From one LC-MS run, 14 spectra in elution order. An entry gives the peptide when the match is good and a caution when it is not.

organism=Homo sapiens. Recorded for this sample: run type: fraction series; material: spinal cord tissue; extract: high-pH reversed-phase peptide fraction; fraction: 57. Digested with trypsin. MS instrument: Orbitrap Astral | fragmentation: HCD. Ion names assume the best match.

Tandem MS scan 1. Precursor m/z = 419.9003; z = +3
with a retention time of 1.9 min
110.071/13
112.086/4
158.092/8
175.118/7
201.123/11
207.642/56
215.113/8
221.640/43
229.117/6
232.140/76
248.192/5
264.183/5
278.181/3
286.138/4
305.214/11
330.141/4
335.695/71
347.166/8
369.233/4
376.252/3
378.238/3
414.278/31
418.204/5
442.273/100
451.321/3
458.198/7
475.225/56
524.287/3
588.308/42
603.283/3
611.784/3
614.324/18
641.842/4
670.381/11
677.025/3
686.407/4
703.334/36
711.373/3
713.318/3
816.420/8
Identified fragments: 175.118 is y1 | 232.140 is y2 | 347.166 is y3 | 418.204 is y4 | 475.225 is y5 | 588.308 is y6 | 703.334 is y7 | 816.420 is y8 | 442.273 is b1 | 221.640 is b1^2+ | 278.181 is b2^2+ | 670.381 is b3 | 335.695 is b3^2+ | 158.092 is y1-NH3 | 215.113 is y2-NH3 | 330.141 is y3-NH3 | 458.198 is y5-NH3 | 414.278 is a1 | 201.123 is internal ID-CO | 229.117 is internal ID | 286.138 is internal DIG | 110.071 is Imm-H | 112.086 is Imm-R-NH3 | 305.214 is whole tag
Shortlist:
1) (+304.21)-HIDIGADGR - high
Mods: a TMTpro tag on the N-terminus | Intensity explained: 82% | Backbone bonds with an ion: 8 of 8 | Precursor neutral mass: 1256.679 Da

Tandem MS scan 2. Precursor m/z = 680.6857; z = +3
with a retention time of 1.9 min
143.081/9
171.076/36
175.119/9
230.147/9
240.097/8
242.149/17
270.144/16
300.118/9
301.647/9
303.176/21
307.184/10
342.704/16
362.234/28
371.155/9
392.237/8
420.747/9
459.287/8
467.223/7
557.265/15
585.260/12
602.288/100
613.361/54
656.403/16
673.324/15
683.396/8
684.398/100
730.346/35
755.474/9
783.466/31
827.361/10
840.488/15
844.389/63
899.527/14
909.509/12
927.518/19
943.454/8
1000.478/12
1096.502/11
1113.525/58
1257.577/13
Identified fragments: 175.119 is y1 | 303.176 is y3 | 602.288 is y6 | 301.647 is y6^2+ | 673.324 is y7 | 730.346 is y8 | 844.389 is y9 | 943.454 is y10 | 1000.478 is y11 | 1113.525 is y12 | 557.265 is y12^2+ | 1257.577 is y14 | 362.234 is b1 | 459.287 is b2 | 613.361 is b4 | 684.398 is b5 | 783.466 is b6 | 840.488 is b7 | 927.518 is b8 | 585.260 is y6-NH3 | 827.361 is y9-NH3 | 1096.502 is y12-NH3 | 909.509 is b8-H2O | 656.403 is a5 | 755.474 is a6 | 899.527 is a8 | 143.081 is internal P(+15.99)G-CO | 171.076 is internal P(+15.99)G | 270.144 is internal P(+15.99)GV | 300.118 is internal P(+15.99)GE | 371.155 is internal AP(+15.99)GE
Shortlist:
1) (+304.21)-GPPGAVGSP(+15.99)GVNGAP(+15.99)GEAGR - medium
Precursor neutral mass: 2039.035 Da

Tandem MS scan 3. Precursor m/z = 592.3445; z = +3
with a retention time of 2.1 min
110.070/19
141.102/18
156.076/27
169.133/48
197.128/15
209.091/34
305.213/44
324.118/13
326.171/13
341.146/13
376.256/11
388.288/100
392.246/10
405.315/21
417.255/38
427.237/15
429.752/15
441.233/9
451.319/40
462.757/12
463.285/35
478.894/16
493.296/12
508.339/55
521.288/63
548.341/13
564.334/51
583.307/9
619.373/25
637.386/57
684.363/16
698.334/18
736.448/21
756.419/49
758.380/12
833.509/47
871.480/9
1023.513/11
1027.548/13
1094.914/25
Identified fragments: 451.319 is y1 | 508.339 is y2 | 637.386 is y3 | 736.448 is y4 | 833.509 is y5 | 417.255 is y5^2+ | 871.480 is b5 | 619.373 is y3-H2O | 209.091 is b2-H2O | 324.118 is b3-H2O | 756.419 is b4-H2O | 427.237 is b5-H2O^2+ | 462.757 is b6-H2O^2+ | 326.171 is internal PVE | 305.213 is whole tag
Shortlist:
1) EPDK(+304.21)PAPVEGK(+304.21) - high
Mods: a TMTpro tag on K4 and a TMTpro tag on K11 | Intensity explained: 44% | Backbone bonds with an ion: 6 of 10 | Precursor neutral mass: 1774.012 Da

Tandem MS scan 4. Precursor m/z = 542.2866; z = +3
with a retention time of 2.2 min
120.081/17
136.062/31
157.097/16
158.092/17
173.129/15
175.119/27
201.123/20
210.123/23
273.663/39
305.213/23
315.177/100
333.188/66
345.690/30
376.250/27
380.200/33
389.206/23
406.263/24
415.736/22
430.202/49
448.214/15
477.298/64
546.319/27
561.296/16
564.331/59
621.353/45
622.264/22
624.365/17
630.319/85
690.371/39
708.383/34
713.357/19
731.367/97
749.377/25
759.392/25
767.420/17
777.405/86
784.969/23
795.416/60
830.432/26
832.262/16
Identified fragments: none made
Shortlist: none found
Precursor neutral mass: 1623.838 Da

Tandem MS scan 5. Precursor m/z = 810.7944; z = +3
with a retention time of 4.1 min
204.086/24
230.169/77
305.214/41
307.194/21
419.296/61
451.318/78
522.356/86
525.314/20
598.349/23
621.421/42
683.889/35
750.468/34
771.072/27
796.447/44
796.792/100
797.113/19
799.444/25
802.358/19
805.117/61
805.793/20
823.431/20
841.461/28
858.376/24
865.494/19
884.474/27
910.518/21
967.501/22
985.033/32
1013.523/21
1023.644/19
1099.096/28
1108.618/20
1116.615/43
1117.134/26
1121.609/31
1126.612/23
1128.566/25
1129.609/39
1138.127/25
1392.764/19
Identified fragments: 451.318 is y1 | 522.356 is y2 | 621.421 is y3 | 750.468 is y4 | 865.494 is y5 | 985.033 is y13^2+ | 598.349 is b5^2+ | 525.314 is b4-NH3^2+ | 1392.764 is b7-NH3 | 805.117 is precursor-NH3^3+ | 305.214 is whole tag
Shortlist:
1) (+304.21)-R(+0.98)K(+304.21)GDEVDGVDEVAK(+304.21) - fairly high
Mods: a TMTpro tag on the N-terminus, citrullination on R1, a TMTpro tag on K2 and a TMTpro tag on K14 | Intensity explained: 33% | Backbone bonds with an ion: 7 of 13 | Precursor neutral mass: 2429.361 Da

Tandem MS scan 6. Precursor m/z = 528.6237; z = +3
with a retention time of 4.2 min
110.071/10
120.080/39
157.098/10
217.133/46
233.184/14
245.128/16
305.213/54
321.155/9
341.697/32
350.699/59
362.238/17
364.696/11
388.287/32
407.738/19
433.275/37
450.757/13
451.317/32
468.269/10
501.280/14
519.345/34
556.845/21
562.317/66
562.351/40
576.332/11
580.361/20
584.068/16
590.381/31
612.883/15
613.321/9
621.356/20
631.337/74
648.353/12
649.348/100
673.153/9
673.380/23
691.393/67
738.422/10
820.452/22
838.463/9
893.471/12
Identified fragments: 451.317 is y1 | 580.361 is y2 | 691.393 is y3 | 838.463 is y4 | 468.269 is y5^2+ | 362.238 is b1 | 433.275 is b2 | 562.317 is b3 | 649.348 is b4 | 893.471 is b6 | 562.351 is y2-H2O | 673.380 is y3-H2O | 820.452 is y4-H2O | 631.337 is b4-H2O | 621.356 is a4 | 217.133 is internal PF-CO | 245.128 is internal PF | 120.080 is Imm-F | 305.213 is whole tag
Shortlist:
1) (+304.21)-GAESPFE(-18.01)EK(+304.21) - medium
2) (+304.21)-GAESPFEE(-18.01)K(+304.21) - very low
The peaks do not settle the modification site.
Precursor neutral mass: 1582.849 Da

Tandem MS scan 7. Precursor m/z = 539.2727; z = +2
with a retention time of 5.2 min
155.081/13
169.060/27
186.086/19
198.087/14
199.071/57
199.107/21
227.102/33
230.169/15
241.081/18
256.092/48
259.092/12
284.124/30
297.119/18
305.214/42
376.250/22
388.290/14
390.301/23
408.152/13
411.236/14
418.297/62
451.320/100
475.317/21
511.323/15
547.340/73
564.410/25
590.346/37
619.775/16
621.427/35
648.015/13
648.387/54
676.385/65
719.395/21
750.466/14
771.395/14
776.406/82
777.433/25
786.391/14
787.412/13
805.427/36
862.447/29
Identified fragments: 475.317 is b2 | 590.346 is b3 | 719.395 is b4 | 776.406 is b5 | 284.124 is y3-H2O | 305.214 is whole tag
Shortlist:
1) (+304.21)-GIDEGPEG - fairly high
Mods: a TMTpro tag on the N-terminus | Intensity explained: 19% | Backbone bonds with an ion: 4 of 7 | Precursor neutral mass: 1076.531 Da

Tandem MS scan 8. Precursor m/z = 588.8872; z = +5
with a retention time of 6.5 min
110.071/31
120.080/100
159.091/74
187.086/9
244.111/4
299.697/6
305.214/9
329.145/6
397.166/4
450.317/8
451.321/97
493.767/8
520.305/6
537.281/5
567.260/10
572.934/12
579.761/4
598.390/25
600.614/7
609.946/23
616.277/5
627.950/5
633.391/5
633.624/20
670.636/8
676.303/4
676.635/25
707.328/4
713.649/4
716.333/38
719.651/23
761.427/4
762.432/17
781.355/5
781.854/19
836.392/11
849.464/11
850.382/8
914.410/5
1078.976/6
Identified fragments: 451.321 is y1 | 598.390 is y2 | 299.697 is y2^2+ | 520.305 is b2 | 633.391 is b3 | 762.432 is b4 | 849.464 is b5 | 493.767 is b6^2+ | 537.281 is b7^2+ | 716.333 is b10^2+ | 781.854 is b11^2+ | 850.382 is b12^2+ | 567.260 is b12^3+ | 914.410 is b13^2+ | 609.946 is b13^3+ | 633.624 is b14^3+ | 676.635 is b15^3+ | 1078.976 is b16^2+ | 719.651 is b16^3+ | 707.328 is b10-H2O^2+ | 329.145 is internal QAE | 397.166 is internal MHQ | 110.071 is Imm-H | 120.080 is Imm-F | 159.091 is Imm-W | 305.214 is whole tag
Shortlist:
1) (+304.21)-SQLESHSDQN(+0.98)MHQAEEWFK(+304.21) - fairly high
2) (+304.21)-SQLESHSDQ(+0.98)NMHQAEEWFK(+304.21) - very low
The peaks do not settle the modification site.
Mods: a TMTpro tag on the N-terminus, deamidation on N10 and a TMTpro tag on K19 | Intensity explained: 86% | Backbone bonds with an ion: 15 of 18 | Precursor neutral mass: 2939.400 Da

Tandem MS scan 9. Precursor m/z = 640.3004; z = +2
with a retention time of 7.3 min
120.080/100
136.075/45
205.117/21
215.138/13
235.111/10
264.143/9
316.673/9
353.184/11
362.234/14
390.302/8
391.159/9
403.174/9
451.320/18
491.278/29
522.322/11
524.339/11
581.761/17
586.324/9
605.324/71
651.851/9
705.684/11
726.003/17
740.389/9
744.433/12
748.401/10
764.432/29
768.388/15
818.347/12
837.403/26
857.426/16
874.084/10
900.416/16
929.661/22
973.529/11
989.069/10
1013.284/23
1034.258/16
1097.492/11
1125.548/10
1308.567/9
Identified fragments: 205.117 is y2 | 362.234 is b1 | 491.278 is b2 | 605.324 is b3 | 768.388 is b4 | 740.389 is a4 | 120.080 is Imm-F | 136.075 is Imm-Y
Shortlist:
1) (+304.21)-GENYC(+57.02)FSV - high
Mods: a TMTpro tag on the N-terminus and carbamidomethylation on C5 | Intensity explained: 42% | Backbone bonds with an ion: 5 of 7 | Precursor neutral mass: 1278.586 Da

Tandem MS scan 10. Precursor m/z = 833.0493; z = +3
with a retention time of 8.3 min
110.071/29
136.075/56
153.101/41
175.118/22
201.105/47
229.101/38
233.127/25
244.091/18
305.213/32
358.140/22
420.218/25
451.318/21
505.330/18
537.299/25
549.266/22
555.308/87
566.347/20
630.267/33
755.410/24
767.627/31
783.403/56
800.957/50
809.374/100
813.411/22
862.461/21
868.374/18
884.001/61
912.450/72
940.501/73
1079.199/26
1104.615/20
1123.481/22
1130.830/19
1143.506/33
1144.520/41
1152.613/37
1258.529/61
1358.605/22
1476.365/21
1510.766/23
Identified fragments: 175.118 is y1 | 420.218 is y4 | 549.266 is y5 | 809.374 is y7 | 1143.506 is y11 | 1258.529 is y12 | 555.308 is b2 | 783.403 is b4 | 912.450 is b5 | 537.299 is b2-H2O | 755.410 is a4 | 358.140 is internal PME | 136.075 is Imm-Y | 305.213 is whole tag | 1144.520 is y11 iso1
Shortlist:
1) (+304.21)-SYPMEPMVN(+0.98)GGGYPYESASR - fairly high
Mods: a TMTpro tag on the N-terminus and deamidation on N9 | Intensity explained: 47% | Backbone bonds with an ion: 9 of 19 | Precursor neutral mass: 2496.126 Da

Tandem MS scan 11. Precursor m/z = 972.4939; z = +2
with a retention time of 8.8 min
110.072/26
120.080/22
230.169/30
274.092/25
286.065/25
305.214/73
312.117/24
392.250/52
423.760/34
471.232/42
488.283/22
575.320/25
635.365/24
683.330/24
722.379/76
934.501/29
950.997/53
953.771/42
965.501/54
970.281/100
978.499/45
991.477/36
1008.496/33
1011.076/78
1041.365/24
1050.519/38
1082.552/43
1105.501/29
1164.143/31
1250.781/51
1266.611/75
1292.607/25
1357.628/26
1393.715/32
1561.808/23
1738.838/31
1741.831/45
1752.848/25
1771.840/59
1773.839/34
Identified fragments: 488.283 is y4 | 575.320 is y5 | 722.379 is y6 | 392.250 is b1 | 635.365 is b4 | 120.080 is Imm-F | 305.214 is whole tag
Shortlist:
1) (+304.21)-SAATWDERFSALER via the M+1 peak - low
Precursor neutral mass: 1942.973 Da (M+1 peak)

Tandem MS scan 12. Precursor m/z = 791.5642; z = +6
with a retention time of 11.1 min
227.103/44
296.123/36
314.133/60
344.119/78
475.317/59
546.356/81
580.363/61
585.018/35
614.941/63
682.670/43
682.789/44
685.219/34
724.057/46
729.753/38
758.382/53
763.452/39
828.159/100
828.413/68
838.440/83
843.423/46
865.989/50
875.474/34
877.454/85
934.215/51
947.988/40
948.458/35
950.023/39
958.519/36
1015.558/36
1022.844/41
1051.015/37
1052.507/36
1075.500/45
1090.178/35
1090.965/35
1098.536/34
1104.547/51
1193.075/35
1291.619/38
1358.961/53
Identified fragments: 758.382 is y17^3+ | 475.317 is b2 | 546.356 is b3 | 877.454 is b6
Shortlist:
1) (+304.21)-AVASEDMPESLPEAEQLLQQHAGIK(+304.21)DEIDGHQDSYQR via the M+1 peak - low
Precursor neutral mass: 4743.342 Da (M+1 peak)

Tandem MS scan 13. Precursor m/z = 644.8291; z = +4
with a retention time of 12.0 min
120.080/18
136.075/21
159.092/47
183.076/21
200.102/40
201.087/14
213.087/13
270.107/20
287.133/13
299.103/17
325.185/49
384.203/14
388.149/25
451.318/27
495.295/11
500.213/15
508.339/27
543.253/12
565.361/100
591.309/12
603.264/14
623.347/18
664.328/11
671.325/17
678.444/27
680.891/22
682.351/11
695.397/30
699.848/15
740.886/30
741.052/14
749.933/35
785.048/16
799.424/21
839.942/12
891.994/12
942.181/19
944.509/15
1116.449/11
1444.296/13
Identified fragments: 451.318 is y1 | 508.339 is y2 | 565.361 is y3 | 678.444 is y4 | 740.886 is y11^2+ | 200.102 is b2 | 623.347 is b6 | 183.076 is b2-NH3 | 201.087 is internal AE | 213.087 is internal PD | 270.107 is internal PDG | 325.185 is internal QPV | 120.080 is Imm-F | 159.092 is Imm-W
Shortlist:
1) AQPVQVAEGSEPDGFWEALGGK(+304.21) - fairly high
Mods: a TMTpro tag on K22 | Intensity explained: 51% | Backbone bonds with an ion: 7 of 21 | Precursor neutral mass: 2575.287 Da

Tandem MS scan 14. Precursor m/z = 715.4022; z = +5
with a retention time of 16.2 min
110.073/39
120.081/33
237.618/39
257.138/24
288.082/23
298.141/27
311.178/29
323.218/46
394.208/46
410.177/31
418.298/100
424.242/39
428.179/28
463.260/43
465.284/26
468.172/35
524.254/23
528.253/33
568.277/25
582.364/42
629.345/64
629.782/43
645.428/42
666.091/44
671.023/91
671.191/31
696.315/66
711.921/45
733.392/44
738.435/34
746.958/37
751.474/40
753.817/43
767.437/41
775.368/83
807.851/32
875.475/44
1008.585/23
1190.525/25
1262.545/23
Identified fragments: none made
Shortlist: unknown
Precursor neutral mass: 3571.975 Da